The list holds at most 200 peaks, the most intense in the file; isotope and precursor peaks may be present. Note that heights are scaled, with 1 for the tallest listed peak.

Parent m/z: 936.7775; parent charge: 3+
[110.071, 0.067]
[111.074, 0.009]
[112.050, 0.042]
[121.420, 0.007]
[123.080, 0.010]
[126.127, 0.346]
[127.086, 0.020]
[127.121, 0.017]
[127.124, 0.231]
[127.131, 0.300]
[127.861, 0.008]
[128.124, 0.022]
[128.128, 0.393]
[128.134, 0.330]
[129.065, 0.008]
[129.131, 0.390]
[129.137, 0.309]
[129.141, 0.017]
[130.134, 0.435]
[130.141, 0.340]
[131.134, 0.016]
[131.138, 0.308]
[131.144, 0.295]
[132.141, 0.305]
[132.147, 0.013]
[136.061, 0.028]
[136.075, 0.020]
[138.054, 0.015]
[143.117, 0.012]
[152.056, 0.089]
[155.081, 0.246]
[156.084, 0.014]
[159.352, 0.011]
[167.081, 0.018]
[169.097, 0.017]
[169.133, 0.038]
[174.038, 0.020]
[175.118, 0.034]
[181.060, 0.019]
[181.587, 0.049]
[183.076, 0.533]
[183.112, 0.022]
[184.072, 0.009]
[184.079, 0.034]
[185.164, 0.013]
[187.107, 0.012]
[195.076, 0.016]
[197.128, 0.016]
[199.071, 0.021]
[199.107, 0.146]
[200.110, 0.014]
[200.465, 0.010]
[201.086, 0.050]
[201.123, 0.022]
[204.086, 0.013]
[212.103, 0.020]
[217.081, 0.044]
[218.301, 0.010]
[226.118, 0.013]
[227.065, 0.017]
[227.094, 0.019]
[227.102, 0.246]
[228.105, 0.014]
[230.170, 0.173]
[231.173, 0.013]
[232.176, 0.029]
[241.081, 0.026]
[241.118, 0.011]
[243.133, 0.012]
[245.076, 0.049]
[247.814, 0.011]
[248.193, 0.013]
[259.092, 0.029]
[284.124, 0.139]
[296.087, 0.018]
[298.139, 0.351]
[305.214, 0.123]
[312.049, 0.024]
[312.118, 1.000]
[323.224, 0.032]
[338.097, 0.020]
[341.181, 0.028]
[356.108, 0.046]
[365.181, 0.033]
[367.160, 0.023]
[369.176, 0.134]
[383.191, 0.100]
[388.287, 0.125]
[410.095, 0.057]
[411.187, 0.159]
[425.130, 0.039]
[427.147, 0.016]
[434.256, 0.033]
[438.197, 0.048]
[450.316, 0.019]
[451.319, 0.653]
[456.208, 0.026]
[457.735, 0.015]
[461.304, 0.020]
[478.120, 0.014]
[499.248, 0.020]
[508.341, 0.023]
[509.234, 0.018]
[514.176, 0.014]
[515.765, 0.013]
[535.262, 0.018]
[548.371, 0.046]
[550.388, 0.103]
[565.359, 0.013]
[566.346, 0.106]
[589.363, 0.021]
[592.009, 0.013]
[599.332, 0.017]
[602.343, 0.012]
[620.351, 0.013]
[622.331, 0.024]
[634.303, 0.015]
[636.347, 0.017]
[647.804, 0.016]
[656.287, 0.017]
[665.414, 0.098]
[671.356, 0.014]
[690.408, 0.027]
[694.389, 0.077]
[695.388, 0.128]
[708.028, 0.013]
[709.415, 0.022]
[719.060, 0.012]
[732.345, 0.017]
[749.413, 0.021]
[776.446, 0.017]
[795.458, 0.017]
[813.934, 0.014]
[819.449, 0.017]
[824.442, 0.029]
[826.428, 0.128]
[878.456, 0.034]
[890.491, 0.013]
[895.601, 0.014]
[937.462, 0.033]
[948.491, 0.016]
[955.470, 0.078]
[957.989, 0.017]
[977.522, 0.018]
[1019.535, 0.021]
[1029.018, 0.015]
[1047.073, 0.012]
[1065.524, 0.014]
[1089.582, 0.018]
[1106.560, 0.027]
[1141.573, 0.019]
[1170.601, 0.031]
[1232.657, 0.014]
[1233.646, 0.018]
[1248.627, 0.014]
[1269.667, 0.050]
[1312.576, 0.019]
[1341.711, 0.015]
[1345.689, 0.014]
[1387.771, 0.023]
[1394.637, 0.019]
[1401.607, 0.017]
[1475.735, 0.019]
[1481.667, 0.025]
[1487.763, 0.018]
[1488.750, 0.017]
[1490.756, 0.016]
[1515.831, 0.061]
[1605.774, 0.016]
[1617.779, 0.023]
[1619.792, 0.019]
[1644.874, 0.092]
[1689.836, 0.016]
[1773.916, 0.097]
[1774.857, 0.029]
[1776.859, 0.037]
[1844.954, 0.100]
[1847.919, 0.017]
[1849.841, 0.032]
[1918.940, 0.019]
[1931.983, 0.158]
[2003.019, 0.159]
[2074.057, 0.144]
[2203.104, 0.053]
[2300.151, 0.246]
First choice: (ac)-S(ph)AEVPEAASAEEQK(tmtpro)EMEDK(tmtpro)
Posterior probability: 0.99
Mods: acetylation on the N-terminus, phosphorylation on S1, a TMTpro tag on K14 and a TMTpro tag on K19; Elemental formula: C102[13C]14H189N24[15N]4O47PS; Monoisotopic mass: 2807.3069 Da; Precursor mass error: +1.3 ppm; Share of listed intensity explained: 74%; Bonds covered: 16 of 18; Organism: Mus musculus; Residues whose order the peaks leave open: S1-E3
Interpreted peaks: 126.127 tag reporter, 127.121 tag reporter, 127.124 tag reporter, 127.131 tag reporter, 128.124 tag reporter, 128.128 tag reporter, 128.134 tag reporter, 129.131 tag reporter, 129.137 tag reporter, 129.141 tag reporter, 130.134 tag reporter, 130.141 tag reporter, 131.134 tag reporter, 131.138 tag reporter, 131.144 tag reporter, 132.141 tag reporter, 132.147 tag reporter, 169.133 VP-28 internal, 183.076 b2-98, 184.079 b2-98 M+1, 197.128 VP internal, 199.107 PE-28 internal, 200.110 PE-28 internal M+1, 201.086 AE internal, 217.081 ED-28 internal, 227.065 ED-18 internal, 227.102 PE internal, 228.105 PE internal M+1, 241.081 EE-18 internal, 245.076 ED internal, 259.092 EE internal, 298.139 PEA internal, 305.214 tag ion, 312.118 b3-98, 369.176 PEAA internal, 410.095 b3, 411.187 b4-98, 451.319 y1, 456.208 PEAAS internal, 566.346 y2, 690.408 EQK(tmtpro) internal, 694.389 y6(2+), 695.388 y3, 749.413 y7-18(2+), 813.934 y8-18(2+), 819.449 EEQK(tmtpro) internal, 826.428 y4, 955.470 y5, 957.989 y11-17(2+), 1029.018 y13-17(2+), 1141.573 y15-18(2+), 1387.771 y6, 1515.831 y7, 1644.874 y8, 1773.916 y9, 1844.954 y10, 1931.983 y11, 2003.019 y12, 2074.057 y13, 2203.104 y14, 2300.151 y15

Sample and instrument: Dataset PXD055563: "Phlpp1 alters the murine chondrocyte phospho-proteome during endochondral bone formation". Sampled organism(s): Mus musculus. The sample: material: chondrocytes; extract: phosphopeptide enriched (Fe-NTA); fraction: 01. For digestion, trypsin was used. The instrument used was Orbitrap Fusion Lumos.